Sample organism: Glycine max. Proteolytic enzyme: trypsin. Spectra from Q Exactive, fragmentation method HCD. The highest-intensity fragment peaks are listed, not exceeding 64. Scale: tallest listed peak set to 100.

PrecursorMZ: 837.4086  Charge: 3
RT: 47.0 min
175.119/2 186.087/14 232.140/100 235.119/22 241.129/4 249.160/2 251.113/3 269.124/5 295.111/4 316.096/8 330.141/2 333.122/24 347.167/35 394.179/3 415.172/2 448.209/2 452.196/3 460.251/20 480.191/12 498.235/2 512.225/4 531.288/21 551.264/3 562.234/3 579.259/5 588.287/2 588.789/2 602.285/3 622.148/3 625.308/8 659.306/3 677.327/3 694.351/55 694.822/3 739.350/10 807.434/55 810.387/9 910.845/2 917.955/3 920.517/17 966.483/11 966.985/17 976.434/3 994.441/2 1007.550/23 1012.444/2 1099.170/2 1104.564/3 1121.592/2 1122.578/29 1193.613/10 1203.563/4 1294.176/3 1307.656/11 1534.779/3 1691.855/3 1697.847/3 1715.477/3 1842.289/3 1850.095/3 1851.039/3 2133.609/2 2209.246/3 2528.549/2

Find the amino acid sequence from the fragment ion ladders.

Precursor m/z 837.4086 at 3+ works out to 2509.204 Da neutral mass.

y ions read from the C-terminal end; the starting point is water plus a proton (19.018):
y1 175.119: +156.101 = R
y2 232.140: +57.021 = G
y3 347.167: +115.027 = maybe D
y4 460.251: +113.084 = L/I
y5 531.288: +71.037 = A
y6 694.351: +163.063 = Y
y7 807.434: +113.083 = L/I
y8 920.517: +113.083 = L/I
y9 1007.550: +87.033 = S
y10 1122.578: +115.028 = maybe D
y11 1193.613: +71.035 = A
y12 1307.656: +114.043 = N
y14 1534.779: +227.123 = a gap, perhaps A + R, or L/I + N, or Q + V
y15 1697.847: +163.068 = Y
Beyond the last y ion, up to the whole peptide (MH+): 812.36 = a stretch of undetermined residues

Stepping through the b ions from the N-terminus, beginning from a proton (1.007):
b2 186.087: +185.080 = a gap, perhaps A + N, or G + Q
b3 333.122: +147.035 = M(+15.99)
b4 480.191: +147.069 = F
b5 579.259: +99.068 = V
b? 976.434: +397.175 = a stretch of undetermined residues
b? 1203.563: +227.129 = a gap, perhaps A + R, or L/I + N, or Q + V

From b 579.259, y 1697.847 and the neutral mass: 234.11 = a gap, perhaps A + Y, or F + S, or H + P

Reading, N- to C-terminus: <185.080>M[Oxidation]FV<234.11>Y<227.129>NA<115.028>SLLYAL<115.027>GR (unresolved stretches are given as masses). Mass does not tell L from I, so L stands for either.

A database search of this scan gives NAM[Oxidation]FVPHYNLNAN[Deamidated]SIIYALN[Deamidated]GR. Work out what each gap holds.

185.080 = NA (calculated 185.080)
234.11 = PH (calculated 234.112)
227.129 = NL (calculated 227.127)
115.028 = N[Deamidated] (calculated 115.027)
115.027 = N[Deamidated] (calculated 115.027)
The peptide's calculated mass is 2509.206 Da.

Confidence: 0.99
Peak labels:
175.119  y1
186.087  b2
232.140  y2
235.119  int. PH
269.124  b3-CH4SO
295.111  int. M[Oxidation]F
316.096  b3-NH3
330.141  y3-NH3
333.122  b3
347.167  y3
394.179  int. M[Oxidation]FV
415.172  int. HYN
452.196  a4
460.251  y4
480.191  b4
512.225  int. PHYN
531.288  y5
551.264  a5
562.234  b5-NH3
579.259  b5
602.285  b10^2+
625.308  int. PHYNL
659.306  b11^2+
677.327  y6-NH3
694.351  y6
694.822  b12^2+
739.350  int. PHYNLN
807.434  y7
917.955  y16^2+
920.517  y8
966.483  y17^2+
966.985  y17^2+ isotope
976.434  b8
1007.550  y9
1104.564  y10-H2O
1122.578  y10
1193.613  y11
1203.563  b10
1307.656  y12
1534.779  y14
1697.847  y15